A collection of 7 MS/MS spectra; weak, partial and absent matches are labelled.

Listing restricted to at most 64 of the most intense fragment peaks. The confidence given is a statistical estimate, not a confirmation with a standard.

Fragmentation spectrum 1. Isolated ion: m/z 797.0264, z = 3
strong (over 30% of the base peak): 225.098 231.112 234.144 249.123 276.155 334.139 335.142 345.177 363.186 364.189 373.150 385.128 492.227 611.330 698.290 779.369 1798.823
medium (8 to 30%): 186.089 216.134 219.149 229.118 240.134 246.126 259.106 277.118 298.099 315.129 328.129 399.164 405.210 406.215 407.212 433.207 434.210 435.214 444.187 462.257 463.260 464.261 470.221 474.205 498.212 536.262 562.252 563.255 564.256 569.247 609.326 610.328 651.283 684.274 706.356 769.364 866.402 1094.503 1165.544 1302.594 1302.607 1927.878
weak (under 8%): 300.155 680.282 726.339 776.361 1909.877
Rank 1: EFNAETFTFHADIC[Carbamidomethyl]TLSEKE - 98%
Formula: C105H153N25O37S
Matched peaks: y2 = 276.155, y4 = 492.227, y6 = 706.356, y7 = 866.402, y9 = 1094.503, y10 = 1165.544, y11 = 1302.594, y15 = 1798.823, y16 = 1927.878, b2 = 277.118, y6-NH3++ = 345.177, y16-H2O = 1909.877, b2-H2O = 259.106, b3-H2O = 373.150, b4-H2O = 444.187, a2 = 249.123, internal ADI = 300.155, internal NAE = 315.129

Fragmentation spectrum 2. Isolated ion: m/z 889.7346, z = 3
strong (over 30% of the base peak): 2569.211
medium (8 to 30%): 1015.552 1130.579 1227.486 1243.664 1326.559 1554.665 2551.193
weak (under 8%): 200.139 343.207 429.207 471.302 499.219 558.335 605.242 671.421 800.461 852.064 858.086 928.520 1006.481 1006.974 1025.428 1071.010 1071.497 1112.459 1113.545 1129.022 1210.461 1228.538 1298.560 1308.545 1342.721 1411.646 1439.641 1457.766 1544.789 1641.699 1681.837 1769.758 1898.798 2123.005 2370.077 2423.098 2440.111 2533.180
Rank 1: KANDESNEHSDVIDSQELSKVS[Phospho]R - 85%
Formula: C104H172N33O47P
Matched peaks: b2 = 200.139, b4 = 429.207, b9 = 1025.428, b10 = 1112.459, b11 = 1227.486, b12 = 1326.559, b13 = 1439.641, b14 = 1554.665, b15 = 1641.699, b16 = 1769.758, b17 = 1898.798, y3-H3PO4 = 343.207, y4-H3PO4 = 471.302, y5-H3PO4 = 558.335, y6-H3PO4 = 671.421, y7-H3PO4 = 800.461, y8-H3PO4 = 928.520, y9-H3PO4 = 1015.552, y10-H3PO4 = 1130.579, y11-H3PO4 = 1243.664, y12-H3PO4 = 1342.721, y13-H3PO4 = 1457.766, y14-H3PO4 = 1544.789, y15-H3PO4 = 1681.837, y18-H3PO4++ = 1006.481, y19-H3PO4++ = 1071.010, y21-H3PO4 = 2370.077, b11-NH3 = 1210.461, b11-H2O++ = 605.242, b12-H2O = 1308.545, a12 = 1298.560, a13 = 1411.646, y18-H3PO4++ M+1 = 1006.974

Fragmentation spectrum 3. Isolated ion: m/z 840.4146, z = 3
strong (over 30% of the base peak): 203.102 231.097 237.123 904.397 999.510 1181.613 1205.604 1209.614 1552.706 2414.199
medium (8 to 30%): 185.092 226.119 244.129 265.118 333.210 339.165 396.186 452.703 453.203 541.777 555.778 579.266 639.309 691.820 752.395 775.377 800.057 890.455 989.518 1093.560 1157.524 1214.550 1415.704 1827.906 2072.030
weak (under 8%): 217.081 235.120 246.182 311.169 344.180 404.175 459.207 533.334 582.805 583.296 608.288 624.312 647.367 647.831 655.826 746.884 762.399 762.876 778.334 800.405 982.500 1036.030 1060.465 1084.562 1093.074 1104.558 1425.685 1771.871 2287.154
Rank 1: TEIDKPSQM[Carbamidomethyl]QVTDVQDNSISVK - 55% / TEIDK[Carbamidomethyl]PSQMQVTDVQDNSISVK - 20%
The fragments leave the site open.
Matched peaks for the first candidate: y2 = 246.182, y3 = 333.210, y5 = 533.334, y6 = 647.367, y7 = 762.399, y8 = 890.455, y9 = 989.518, y10 = 1104.558, y11 = 1205.604, y21++ = 1209.614, b2 = 231.097, b3 = 344.180, b4 = 459.207, b10++ = 608.288, b12 = 1415.704, a2 = 203.102

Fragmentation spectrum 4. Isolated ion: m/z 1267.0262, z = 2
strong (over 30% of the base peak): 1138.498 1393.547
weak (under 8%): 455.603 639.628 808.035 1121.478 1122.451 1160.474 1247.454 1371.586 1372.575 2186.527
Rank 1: AC[Carbamidomethyl]NC[Carbamidomethyl]SGLGSKNEDPC[Carbamidomethyl]FGPC[Carbamidomethyl]IC[Carbamidomethyl]K picked at isotope +2 - 60%
Matched peaks: y9 = 1138.498, b13 = 1393.547, y9-NH3 = 1121.478

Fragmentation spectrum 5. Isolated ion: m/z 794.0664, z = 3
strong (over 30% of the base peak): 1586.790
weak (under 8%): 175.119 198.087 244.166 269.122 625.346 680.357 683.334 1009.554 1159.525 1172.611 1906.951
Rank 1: no peptide assigned

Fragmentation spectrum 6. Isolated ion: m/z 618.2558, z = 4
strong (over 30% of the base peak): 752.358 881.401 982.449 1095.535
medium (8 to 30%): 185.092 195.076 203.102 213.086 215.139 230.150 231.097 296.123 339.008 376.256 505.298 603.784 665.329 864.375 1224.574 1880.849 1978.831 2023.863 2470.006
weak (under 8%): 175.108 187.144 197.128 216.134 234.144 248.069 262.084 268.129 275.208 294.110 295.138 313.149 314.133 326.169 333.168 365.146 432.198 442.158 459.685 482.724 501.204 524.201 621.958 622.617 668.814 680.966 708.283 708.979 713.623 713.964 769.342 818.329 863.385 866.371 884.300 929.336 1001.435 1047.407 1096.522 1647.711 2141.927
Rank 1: ETTC[Carbamidomethyl]S[Phospho]KESNEELTESC[Carbamidomethyl]ETKK - 40% / ETTC[Carbamidomethyl]SKES[Phospho]NEELTESC[Carbamidomethyl]ETKK - 40%
The fragments leave the site open.
Matched peaks for the first candidate: y2 = 275.208, y3 = 376.256, y4 = 505.298, y5 = 665.329, y5++ = 333.168, y6 = 752.358, y7 = 881.401, y8 = 982.449, y9 = 1095.535, y10 = 1224.574, y16 = 1978.831, y17+++ = 713.623, b2 = 231.097, y7-H2O = 863.385, y7-NH3 = 864.375, y7-H2O++ = 432.198, y8-H2O++ = 482.724, y10-H2O++ = 603.784, y13-NH3++ = 769.342, y16-H3PO4 = 1880.849, y18-H3PO4 = 2141.927, b2-H2O = 213.086, b3-H2O = 314.133, b7-H3PO4 = 818.329, a2 = 203.102, parent = 2470.006, internal LT-CO = 187.144, internal LT-H2O = 197.128, internal LT = 215.139, internal TK = 230.150, internal SC[Carbamidomethyl] = 248.069, internal TC[Carbamidomethyl] = 262.084, y17+++ M+1 = 713.964

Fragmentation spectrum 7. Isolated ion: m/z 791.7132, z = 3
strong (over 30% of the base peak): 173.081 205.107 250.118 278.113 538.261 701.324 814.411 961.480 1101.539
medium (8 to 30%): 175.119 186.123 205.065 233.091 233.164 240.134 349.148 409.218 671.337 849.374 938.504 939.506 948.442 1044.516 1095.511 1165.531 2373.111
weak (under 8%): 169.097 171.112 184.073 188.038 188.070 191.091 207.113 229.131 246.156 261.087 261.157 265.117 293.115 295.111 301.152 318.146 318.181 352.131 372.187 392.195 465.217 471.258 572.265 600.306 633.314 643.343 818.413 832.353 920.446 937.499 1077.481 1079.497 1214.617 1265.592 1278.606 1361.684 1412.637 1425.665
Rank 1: NYAEAK[Carbamidomethyl]DVFLGM[Oxidation]FLYEYAR - 35% / NYAE[Carbamidomethyl]AKDVFLGM[Oxidation]FLYEYAR - 20% / NYAEAKD[Carbamidomethyl]VFLGM[Oxidation]FLYEYAR - 15%
The fragments leave the site open.
Matched peaks for the first candidate: y1 = 175.119, y2 = 246.156, y3 = 409.218, y4 = 538.261, y5 = 701.324, y6 = 814.411, y7 = 961.480, y9 = 1165.531, y10 = 1278.606, b2 = 278.113, b3 = 349.148, b7 = 849.374, b8 = 948.442, b9 = 1095.511, b11++ = 633.314, b12 = 1412.637, y2-NH3 = 229.131, y3-NH3 = 392.195, y8-CH4SO = 1044.516, y9-CH4SO = 1101.539, y10-CH4SO = 1214.617, y11-CH4SO = 1361.684, b2-NH3 = 261.087, b7-NH3 = 832.353, a2 = 250.118, a8 = 920.446, parent = 2373.111, internal LG = 171.112, internal GM[Oxidation] = 205.065, internal FL-CO = 233.164, internal FL = 261.157, internal YE-CO = 265.117, internal YE = 293.115, internal M[Oxidation]F = 295.111, internal K[Carbamidomethyl]D = 301.152, internal LGM[Oxidation] = 318.146, internal FLG = 318.181, internal GM[Oxidation]F = 352.131, internal AK[Carbamidomethyl]D = 372.187, internal FLGM[Oxidation] = 465.217, internal AK[Carbamidomethyl]DV = 471.258

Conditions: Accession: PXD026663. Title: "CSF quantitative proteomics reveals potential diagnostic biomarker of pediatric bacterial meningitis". Sample source (organism): Homo sapiens. Proteins were proteolysed with trypsin. Mass spectrometer used: Q Exactive. Multiply charged fragments may be listed at their singly charged m/z, since the data were charge-deconvoluted.